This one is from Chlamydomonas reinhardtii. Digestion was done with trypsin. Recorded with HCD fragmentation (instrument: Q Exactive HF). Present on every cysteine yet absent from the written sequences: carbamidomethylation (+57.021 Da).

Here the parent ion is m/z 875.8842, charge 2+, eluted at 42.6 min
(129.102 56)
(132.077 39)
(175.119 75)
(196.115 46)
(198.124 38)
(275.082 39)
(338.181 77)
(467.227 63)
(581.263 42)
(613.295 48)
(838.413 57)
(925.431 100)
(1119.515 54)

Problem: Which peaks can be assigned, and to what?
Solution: 175.119: y1, 338.181: y2, 467.227: y3, 581.263: y4, 838.413: y7, 925.431: y8, 1119.515: y10, 275.082: b2

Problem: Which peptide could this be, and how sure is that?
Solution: NCGSGGVGHSGTVNEYR
Est. probability: 0.99
Next best: none in contention

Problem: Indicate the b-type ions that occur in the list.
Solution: b2.

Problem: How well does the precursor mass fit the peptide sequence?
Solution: Taking 875.8817 as the calculated m/z, the error equals +2.8 ppm.

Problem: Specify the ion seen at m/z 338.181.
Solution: m/z 338.181 represents y2, namely the last 2 residues (YR), charge 1+.

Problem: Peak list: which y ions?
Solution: y1, y2, y3, y4, y7, y8 and y10.